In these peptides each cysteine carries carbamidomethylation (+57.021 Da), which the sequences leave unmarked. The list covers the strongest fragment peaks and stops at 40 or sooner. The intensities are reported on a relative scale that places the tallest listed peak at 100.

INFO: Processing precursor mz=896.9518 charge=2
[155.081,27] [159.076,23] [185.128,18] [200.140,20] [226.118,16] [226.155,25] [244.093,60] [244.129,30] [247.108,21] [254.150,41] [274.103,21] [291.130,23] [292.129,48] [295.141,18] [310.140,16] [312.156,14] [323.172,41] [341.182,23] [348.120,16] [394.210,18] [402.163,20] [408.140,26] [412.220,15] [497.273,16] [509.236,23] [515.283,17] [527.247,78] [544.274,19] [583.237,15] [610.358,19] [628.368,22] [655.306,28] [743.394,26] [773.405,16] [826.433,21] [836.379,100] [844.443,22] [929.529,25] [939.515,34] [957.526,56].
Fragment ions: [(836.379, "y8+"), (527.247, "internal PGVSAD"), (957.526, "b9+"), (292.129, "y2-H2O+"), (254.150, "internal PGV"), (939.515, "b9-H2O+"), (244.129, "internal GVS"), (408.140, "y3-NH3+"), (743.394, "b7+"), (929.529, "a9+"), (341.182, "internal PGVS"), (628.368, "b6+"), (844.443, "b8+"), (274.103, "internal SAD"), (826.433, "b8-H2O+"), (402.163, "internal SADQ"), (610.358, "b6-H2O+"), (185.128, "b2+"), (515.283, "b5+"), (226.118, "internal GVS-H2O"), (497.273, "b5-H2O+"), (310.140, "y2+"), (412.220, "internal PGVSA"), (583.237, "y5+")]
First choice: ALDKSLDTLPGVSADQY, probability 99%
Calculated monoisotopic mass: 1791.8891 Da | Precursor error: -0.0 ppm | Share of listed intensity explained: 65% | Specificity: one end was not made by the enzyme | Order not fixed by the main ion series: A1-L2, D3-S5, P10-V12, S13-D15, Q16-Y17

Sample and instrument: Sample species: Caenorhabditis elegans. Sample conditions: strain: syp-4::ha(ie29); gfp::cosa-1(meIs8); genotype: HA-tagged SYP-4, GFP-tagged COSA-1; material: meiotic nuclei from germline; time: young adult (48 hours after L1); medium: peptone-enriched nematode growth medium with E. coli OP50; treatment: bait: anti-HA antibody (SYP-4::HA); extract: anti-HA immunoprecipitation, in-gel digestion. Cleavage enzyme: chymotrypsin.